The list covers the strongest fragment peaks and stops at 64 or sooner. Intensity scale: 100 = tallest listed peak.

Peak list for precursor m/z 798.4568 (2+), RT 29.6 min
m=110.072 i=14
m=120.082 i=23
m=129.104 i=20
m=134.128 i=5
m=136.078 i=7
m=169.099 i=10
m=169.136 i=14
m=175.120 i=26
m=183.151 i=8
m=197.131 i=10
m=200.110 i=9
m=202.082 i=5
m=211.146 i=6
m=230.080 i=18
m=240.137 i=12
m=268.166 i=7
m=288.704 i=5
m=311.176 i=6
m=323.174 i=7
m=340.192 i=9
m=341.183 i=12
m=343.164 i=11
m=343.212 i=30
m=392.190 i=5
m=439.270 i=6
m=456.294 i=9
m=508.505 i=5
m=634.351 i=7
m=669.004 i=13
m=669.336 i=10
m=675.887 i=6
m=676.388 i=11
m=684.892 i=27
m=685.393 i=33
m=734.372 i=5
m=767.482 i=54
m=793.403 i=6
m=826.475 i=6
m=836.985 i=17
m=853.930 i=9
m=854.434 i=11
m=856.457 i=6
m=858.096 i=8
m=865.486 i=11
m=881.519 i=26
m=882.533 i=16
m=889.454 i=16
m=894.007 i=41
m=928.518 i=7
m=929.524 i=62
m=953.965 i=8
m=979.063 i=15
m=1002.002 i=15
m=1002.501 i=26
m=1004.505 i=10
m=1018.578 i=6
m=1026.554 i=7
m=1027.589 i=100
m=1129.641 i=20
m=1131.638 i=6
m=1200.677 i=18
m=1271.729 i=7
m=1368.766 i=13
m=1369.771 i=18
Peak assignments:
F immonium 120.082
y1 175.120
int PAA 240.137
int VPA 268.166
int PAAT 341.183
y3 343.212
y4-17 439.270
y4 456.294
y13-18^2+ 675.887
y13-17^2+ 676.388
y13^2+ 684.892
y13^2+ 13C 685.393
y7 767.482
y8 881.519
y10 1129.641
y11 1200.677
y12 1271.729
y13 1368.766
y13 13C 1369.771
Call: AGVPAATFNPTLIPAR
Confidence: 0.99
Other candidates: nothing close
Mods: none
Calculated monoisotopic mass: 1594.8831 Da
Mass error: +10.0 ppm
Cleavages seen: 9 of 15
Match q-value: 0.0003
Protein: Cardiolipin synthase (cls, A0A4P6HK15)
Observed mass: 1594.899 Da
Order not fixed by the main ion series: A1-V3, T7-F8, P10-L12, P14-A15

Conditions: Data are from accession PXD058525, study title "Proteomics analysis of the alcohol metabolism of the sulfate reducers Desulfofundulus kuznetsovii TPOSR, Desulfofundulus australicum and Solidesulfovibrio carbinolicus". Conditions of this sample: material: cells; genotype: wild type; treatment: electron donor: ethanol; dose: 20 mM; medium: sulfate basal medium with cobalt and vitamin B12; time: mid-exponential phase. The enzyme used for digestion was trypsin. Data were collected with HCD fragmentation on Orbitrap Exploris 480.